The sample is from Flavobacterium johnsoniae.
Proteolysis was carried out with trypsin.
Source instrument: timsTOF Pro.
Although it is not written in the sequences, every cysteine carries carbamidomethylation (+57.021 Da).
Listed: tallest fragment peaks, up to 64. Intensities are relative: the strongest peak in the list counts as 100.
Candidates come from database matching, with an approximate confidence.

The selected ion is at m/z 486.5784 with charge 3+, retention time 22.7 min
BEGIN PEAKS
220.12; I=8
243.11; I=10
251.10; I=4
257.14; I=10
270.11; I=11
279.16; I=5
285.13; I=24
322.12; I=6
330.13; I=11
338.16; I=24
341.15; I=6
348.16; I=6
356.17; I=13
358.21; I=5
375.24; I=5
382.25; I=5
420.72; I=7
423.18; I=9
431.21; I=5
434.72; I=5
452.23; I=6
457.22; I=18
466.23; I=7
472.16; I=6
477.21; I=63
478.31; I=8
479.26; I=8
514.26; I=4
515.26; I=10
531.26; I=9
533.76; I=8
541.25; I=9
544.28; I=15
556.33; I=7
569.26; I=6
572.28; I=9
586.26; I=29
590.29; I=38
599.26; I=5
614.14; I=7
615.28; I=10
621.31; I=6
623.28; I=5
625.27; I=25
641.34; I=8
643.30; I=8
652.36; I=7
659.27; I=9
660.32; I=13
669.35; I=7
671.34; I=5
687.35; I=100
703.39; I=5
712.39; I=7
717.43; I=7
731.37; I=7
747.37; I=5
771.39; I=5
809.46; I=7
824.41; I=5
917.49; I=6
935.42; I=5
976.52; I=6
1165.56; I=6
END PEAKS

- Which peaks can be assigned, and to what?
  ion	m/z
y2	243.11
y4	477.21
y5	590.29
y6	687.35
b2	285.13
b3	356.17
b5	586.26
b7	771.39
b8 2+	434.72
y5-H2O	572.28
y6-H2O	669.35
b3-H2O	338.16
b6-H2O	625.27
b12-NH3 2+	643.30
a2	257.14

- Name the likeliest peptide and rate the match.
  HFAETGKPLFSSH
Reliability: 99%

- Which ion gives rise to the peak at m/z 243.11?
  The ion observed at m/z 243.11 is y2. It represents the last 2 residues (SH), charge 1+.

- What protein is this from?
  Fructose-bisphosphate aldolase (BKM63_08310, A0A1J7CMQ0), residues 126 to 138 (other genes whose proteins hold it: 1).

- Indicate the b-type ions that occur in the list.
  b2, b3, b5, b7 and b8.

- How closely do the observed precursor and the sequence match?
  The theoretical m/z is 486.5772, which gives an error of +2.4 ppm.